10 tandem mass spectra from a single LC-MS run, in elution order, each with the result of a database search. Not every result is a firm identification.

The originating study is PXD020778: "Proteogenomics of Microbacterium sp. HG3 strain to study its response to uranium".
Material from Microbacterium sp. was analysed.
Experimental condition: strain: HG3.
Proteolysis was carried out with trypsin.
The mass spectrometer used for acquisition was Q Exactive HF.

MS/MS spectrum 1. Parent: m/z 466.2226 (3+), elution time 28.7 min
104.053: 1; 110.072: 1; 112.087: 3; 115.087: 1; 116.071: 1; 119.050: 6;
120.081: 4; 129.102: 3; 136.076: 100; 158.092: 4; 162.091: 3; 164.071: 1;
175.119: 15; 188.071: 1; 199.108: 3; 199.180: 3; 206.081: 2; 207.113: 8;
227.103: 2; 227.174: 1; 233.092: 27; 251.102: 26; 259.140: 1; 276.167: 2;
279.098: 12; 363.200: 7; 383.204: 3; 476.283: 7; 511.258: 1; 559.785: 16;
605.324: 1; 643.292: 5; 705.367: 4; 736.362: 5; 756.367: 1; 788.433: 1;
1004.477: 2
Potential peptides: {"YDPERMELSTR": "very high, 99%"}
Matched peaks: Y immonium at 136.08, a2 at 251.10, y9^2+ at 559.79, y1 at 175.12, b2 at 279.10, y3 at 363.20, y4 at 476.28, b5-18 at 643.29, y6 at 736.36, y1-17 at 158.09, int PE-28 at 199.11, R-17 immonium at 112.09, int PER at 383.20, y2 at 276.17, y8-17 at 1004.48, int PE at 227.10, y8^2+ at 511.26, y2-17 at 259.14, y5 at 605.32, int PERMEL at 756.37, M immonium at 104.05

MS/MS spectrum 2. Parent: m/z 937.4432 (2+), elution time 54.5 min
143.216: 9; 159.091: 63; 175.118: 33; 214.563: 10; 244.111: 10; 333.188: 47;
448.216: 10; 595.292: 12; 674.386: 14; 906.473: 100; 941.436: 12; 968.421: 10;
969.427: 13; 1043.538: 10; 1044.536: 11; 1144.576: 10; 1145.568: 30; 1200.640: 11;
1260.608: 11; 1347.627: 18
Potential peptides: {"VGWNASDTHPLTFDSAR": "high, 90%"}
Matched peaks: y8 at 906.47, W immonium at 159.09, y3 at 333.19, y1 at 175.12, y5 at 595.29, y9 isotope at 1044.54, y9 at 1043.54, y10 at 1144.58, b9 at 968.42, y4 at 448.22

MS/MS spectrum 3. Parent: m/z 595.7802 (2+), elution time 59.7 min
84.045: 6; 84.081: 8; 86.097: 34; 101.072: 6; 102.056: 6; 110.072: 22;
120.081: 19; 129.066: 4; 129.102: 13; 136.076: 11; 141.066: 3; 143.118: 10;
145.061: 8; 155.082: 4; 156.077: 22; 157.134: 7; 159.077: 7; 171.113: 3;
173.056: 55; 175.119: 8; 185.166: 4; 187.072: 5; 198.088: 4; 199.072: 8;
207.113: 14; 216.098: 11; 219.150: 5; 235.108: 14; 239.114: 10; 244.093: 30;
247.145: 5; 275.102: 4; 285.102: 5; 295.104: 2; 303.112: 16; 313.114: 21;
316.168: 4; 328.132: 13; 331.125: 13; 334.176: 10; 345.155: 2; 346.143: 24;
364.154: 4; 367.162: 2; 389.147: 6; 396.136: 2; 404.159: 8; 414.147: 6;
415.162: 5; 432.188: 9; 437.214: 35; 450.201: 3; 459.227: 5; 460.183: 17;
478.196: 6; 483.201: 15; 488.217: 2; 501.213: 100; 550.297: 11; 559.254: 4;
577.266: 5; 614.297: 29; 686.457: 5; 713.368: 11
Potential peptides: {"DGASFVIPTM[Oxidation]H": "very high, 99%"}
Matched peaks: y4 at 501.21, b2 at 173.06, y4-64 at 437.21, L/I immonium at 86.10, b3 at 244.09, y5 at 614.30, int PTM[Oxidation] at 346.14, y1 at 156.08, H immonium at 110.07, b4-18 at 313.11, F immonium at 120.08, b5-18 at 460.18, y2 at 303.11, y4-18 at 483.20, int SF at 235.11, int SF-28 at 207.11, b4 at 331.13, int PTM[Oxidation]-18 at 328.13, y5-64 at 550.30, y6 at 713.37, a3 at 216.10, int SFV at 334.18, y2-64 at 239.11, y3 at 404.16, a2 at 145.06, int AS at 159.08, b5 at 478.20, int GA-28 at 101.07, b6 at 577.27, int IPTM[Oxidation] at 459.23, y2-18 at 285.10, int FV-28 at 219.15, int FV at 247.15, int GA at 129.07, b6-18 at 559.25, int SFV-18 at 316.17, a5 at 450.20, int AS-18 at 141.07

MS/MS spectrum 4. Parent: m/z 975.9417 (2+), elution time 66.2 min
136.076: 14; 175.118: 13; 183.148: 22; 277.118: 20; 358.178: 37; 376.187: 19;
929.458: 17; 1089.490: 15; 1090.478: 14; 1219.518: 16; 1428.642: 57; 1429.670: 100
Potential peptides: {"EFVM[Oxidation]PLEC[Carbamidomethyl]PEC[Carbamidomethyl]GTPLR": "high, 90%"}
Matched peaks: y12 at 1428.64, b3-18 at 358.18, b2 at 277.12, b3 at 376.19, y8 at 929.46, y9 at 1089.49, y1 at 175.12

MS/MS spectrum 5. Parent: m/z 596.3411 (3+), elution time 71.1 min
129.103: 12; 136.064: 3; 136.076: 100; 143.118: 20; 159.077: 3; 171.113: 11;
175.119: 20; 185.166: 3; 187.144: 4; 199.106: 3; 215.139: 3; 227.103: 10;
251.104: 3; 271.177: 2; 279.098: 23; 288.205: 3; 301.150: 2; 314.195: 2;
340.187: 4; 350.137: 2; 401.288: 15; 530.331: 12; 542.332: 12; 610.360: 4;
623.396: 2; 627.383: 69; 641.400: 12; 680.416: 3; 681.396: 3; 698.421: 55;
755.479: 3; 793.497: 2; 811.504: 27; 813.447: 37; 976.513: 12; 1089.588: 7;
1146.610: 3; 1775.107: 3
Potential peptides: {"APM[Oxidation]AFWKKIAWPVLI": "low, 55%"}
Matched peaks: y5 at 627.38, y6 at 698.42, y7 at 811.50, b9 at 1089.59

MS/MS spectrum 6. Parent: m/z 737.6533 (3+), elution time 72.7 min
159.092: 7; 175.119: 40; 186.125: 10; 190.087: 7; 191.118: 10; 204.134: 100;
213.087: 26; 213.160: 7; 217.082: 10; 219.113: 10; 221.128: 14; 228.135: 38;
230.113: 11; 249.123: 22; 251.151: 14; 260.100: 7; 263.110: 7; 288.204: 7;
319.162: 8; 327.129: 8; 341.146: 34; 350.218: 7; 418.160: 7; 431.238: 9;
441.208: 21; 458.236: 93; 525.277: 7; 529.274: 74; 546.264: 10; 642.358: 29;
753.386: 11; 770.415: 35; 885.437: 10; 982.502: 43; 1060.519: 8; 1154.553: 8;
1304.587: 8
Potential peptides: {"FAGC[Carbamidomethyl]SMC[Carbamidomethyl]LGMNPDQLAPGER": "high, 90%"}
Matched peaks: y4 at 458.24, y5 at 529.27, y9 at 982.50, y1 at 175.12, y7 at 770.42, int PDQ at 341.15, y6 at 642.36, int PD at 213.09, y4-17 at 441.21, y7-17 at 753.39, b2 at 219.11, a2 at 191.12, y8 at 885.44, int NPD at 327.13

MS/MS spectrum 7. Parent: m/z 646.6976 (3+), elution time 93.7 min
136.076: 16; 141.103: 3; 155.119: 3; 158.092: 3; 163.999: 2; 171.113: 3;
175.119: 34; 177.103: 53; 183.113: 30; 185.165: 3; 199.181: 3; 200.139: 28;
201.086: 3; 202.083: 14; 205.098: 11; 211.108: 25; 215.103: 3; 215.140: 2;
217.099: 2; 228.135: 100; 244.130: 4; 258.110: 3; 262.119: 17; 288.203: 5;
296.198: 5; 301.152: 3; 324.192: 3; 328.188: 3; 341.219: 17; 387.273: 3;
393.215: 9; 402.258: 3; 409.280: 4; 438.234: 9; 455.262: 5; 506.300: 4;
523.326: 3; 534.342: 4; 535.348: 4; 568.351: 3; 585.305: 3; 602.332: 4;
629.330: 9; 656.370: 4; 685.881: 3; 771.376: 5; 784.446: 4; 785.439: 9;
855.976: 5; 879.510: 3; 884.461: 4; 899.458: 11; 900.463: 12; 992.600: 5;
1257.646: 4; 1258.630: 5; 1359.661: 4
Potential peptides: {"LNLNLLGEAVLGEAEARR": "high, 90%"}
Matched peaks: b2 at 228.14, y1 at 175.12, a2 at 200.14, b2-17 at 211.11, b3 at 341.22, y12^2+ at 629.33, b4-17 at 438.23, y16^2+ at 855.98, b4 at 455.26, y7-17 at 771.38, y5 at 602.33, y12 at 1257.65, y8-17 at 884.46, b5 at 568.35, y13^2+ at 685.88, b3-17 at 324.19, int EA at 201.09, y3 at 402.26, y1-17 at 158.09, y5-17 at 585.31, int GEA at 258.11, int LG at 171.11

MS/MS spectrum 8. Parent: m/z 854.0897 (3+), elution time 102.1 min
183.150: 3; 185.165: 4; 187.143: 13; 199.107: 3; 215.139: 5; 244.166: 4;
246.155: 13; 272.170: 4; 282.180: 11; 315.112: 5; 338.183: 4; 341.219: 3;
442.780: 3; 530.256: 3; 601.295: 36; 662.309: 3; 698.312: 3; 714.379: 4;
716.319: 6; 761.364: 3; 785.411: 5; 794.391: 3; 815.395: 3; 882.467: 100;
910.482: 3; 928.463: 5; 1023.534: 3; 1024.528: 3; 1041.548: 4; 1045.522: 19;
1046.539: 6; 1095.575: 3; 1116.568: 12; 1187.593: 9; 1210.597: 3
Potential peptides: {"DSGNTQLVLLAC[Carbamidomethyl]TAAYPAIPEEAR": "high, 90%"}
Matched peaks: y8 at 882.47, y5 at 601.30, y9 at 1045.52, y2 at 246.16, y10 at 1116.57, int PAI at 282.18, y11 at 1187.59, b7 at 716.32, y7 at 785.41, b9 at 928.46, y6 at 714.38, b10 at 1041.55, b11-17 at 1095.58, b10-17 at 1024.53, b8 at 815.40, b7-18 at 698.31, b10-18 at 1023.53, int QLV at 341.22

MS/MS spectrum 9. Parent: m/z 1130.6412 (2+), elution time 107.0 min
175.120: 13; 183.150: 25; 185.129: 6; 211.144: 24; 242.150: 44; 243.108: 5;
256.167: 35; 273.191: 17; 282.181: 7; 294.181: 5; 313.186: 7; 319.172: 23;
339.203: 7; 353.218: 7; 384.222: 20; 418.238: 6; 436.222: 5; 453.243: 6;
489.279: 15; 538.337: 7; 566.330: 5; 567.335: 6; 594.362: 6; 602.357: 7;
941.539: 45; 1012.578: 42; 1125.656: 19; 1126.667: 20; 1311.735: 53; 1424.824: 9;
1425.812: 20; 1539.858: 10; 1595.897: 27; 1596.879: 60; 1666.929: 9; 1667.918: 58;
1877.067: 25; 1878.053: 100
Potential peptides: {"AALQPIAGNLGEIAPLELAVGSR": "very high, 99%"}
Matched peaks: y13 at 1311.74, y9 at 941.54, int LQ at 242.15, y10 at 1012.58, b3 at 256.17, y16 at 1595.90, int PI-28 at 183.15, y19 at 1877.07, int PI at 211.14, y3 at 319.17, y11 isotope at 1126.67, b4 at 384.22, y11 at 1125.66, y5 at 489.28, y1 at 175.12, y17 at 1666.93, y14 at 1424.82, y6 at 602.36, int LQP at 339.20, int PIA at 282.18, int ALQ at 313.19, int PIAGN at 453.24, b6 at 594.36, y4 at 418.24, int AL at 185.13, int PIAGNL at 566.33, int AGN at 243.11

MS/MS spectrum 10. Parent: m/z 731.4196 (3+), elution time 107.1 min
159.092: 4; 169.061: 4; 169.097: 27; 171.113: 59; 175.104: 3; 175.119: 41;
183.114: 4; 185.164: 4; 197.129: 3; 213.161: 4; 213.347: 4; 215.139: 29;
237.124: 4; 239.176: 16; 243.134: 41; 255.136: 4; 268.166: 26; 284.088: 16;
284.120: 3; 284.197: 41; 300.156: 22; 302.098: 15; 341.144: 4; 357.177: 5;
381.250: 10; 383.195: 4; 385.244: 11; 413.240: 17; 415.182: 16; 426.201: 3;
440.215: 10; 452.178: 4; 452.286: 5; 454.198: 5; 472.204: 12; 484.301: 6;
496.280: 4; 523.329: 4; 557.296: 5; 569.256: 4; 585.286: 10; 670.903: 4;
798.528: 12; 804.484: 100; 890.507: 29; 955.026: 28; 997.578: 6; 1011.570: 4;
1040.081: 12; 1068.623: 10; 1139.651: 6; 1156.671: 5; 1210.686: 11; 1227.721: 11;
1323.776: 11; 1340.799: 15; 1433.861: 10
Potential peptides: {"LGIEGDPAVLAAASEALIGIRR": "high, 90%"}
Matched peaks: y16^2+ at 804.48, b2 at 171.11, b3 at 284.20, int IE at 243.13, y1 at 175.12, int IE-28 at 215.14, y18^2+ at 890.51, y19^2+ at 955.03, int PA at 169.10, int PAV at 268.17, int GIE at 300.16, b4 at 413.24, int IEGD at 415.18, int EGD-18 at 284.09, y13 at 1340.80, int EGD at 302.10, y7 at 798.53, y21^2+ at 1040.08, y13-17 at 1323.78, y12-17 at 1210.69, y12 at 1227.72, a4 at 385.24, y10-17 at 1068.62, int PAVL at 381.25, b6 at 585.29, y4-17 at 484.30, y11-17 at 1139.65, y9-17 at 997.58, y11 at 1156.67, a6 at 557.30, int PAVLA at 452.29, int GIEG at 357.18, int GDPA at 341.14, y13^2+ at 670.90, int VL-28 at 185.16, y20^2+ at 1011.57, int VL at 213.16, int DPAV at 383.20